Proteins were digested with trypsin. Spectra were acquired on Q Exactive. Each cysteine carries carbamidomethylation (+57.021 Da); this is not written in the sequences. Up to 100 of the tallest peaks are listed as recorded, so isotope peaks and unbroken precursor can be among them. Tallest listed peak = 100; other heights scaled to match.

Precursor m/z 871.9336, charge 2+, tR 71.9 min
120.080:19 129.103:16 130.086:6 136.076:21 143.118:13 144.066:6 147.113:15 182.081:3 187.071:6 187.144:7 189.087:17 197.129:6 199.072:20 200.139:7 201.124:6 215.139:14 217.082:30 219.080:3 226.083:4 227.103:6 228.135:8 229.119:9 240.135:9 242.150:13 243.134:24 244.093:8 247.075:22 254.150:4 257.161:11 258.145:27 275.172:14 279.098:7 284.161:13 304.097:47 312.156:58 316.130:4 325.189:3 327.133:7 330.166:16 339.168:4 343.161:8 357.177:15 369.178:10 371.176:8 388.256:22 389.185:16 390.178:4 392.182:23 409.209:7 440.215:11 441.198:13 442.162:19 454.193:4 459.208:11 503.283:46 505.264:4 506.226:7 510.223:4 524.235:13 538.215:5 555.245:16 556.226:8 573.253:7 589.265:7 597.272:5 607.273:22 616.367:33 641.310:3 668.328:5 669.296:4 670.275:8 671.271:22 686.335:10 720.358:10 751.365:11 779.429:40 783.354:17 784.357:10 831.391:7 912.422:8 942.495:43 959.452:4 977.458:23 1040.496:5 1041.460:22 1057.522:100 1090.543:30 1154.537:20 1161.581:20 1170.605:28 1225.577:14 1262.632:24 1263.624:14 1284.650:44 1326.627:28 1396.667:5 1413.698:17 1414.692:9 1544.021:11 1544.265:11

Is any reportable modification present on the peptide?
No, none to report.

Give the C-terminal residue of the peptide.
K (lysine).

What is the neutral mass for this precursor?
1741.853 Da, found by subtracting 1.00728 from the m/z and multiplying the difference by 2.

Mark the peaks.
y1 at 147.113 | y2 at 275.172 | y3 at 388.256 | y4 at 503.283 | y5 at 616.367 | y6 at 779.429 | y7 at 942.495 | y8 at 1057.522 | y9 at 1170.605 | y10 at 1284.650 | y11 at 1413.698 | b2 at 217.082 | b3 at 330.166 | b4 at 459.208 | b5 at 573.253 | b6 at 686.335 | y1-H2O at 129.103 | y1-NH3 at 130.086 | y2-H2O at 257.161 | y2-NH3 at 258.145 | y8-NH3 at 1040.496 | y11-NH3 at 1396.667 | b2-H2O at 199.072 | b3-H2O at 312.156 | b4-H2O at 441.198 | b5-H2O at 555.245 | b5-NH3 at 556.226 | b6-H2O at 668.328 | b7-H2O at 783.354 | a2 at 189.087 | int(TL-CO) at 187.144 | int(TL-H2O) at 197.129 | int(NI-CO) at 200.139 | int(ID-CO) at 201.124 | int(TL) at 215.139 | int(EN-H2O) at 226.083 | int(NI) at 228.135 | int(ID) at 229.119 | int(LQ) at 242.150 | int(LE) at 243.134 | int(EN) at 244.093 | int(DY) at 279.098 | int(YY) at 327.133 | int(LEN-H2O) at 339.168 | int(NID) at 343.161 | int(LEN) at 357.177 | int(IDY) at 392.182 | int(YYL) at 440.215 | int(DYY) at 442.162 | int(YLDL) at 505.264 | int(NIDY) at 506.226 | imm(Y) at 136.076 | y11 iso1 at 1414.692

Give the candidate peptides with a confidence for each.
DTLENIDYYLDLQK, probability 99%
Likely co-fragmented peptide: MDGITALEQIM(+15.99)DFDK, charge 2, m/z 871.90; its peaks: b2 at 247.075 | b3 at 304.097 | y3 at 409.209 | y4 at 524.235 | b6 at 589.265 | y5 at 671.271 | y6 at 784.357 | b8 at 831.391 | b9 at 959.452 | y8 at 1041.460 | y9 at 1154.537 | y10 at 1225.577 | y11 at 1326.627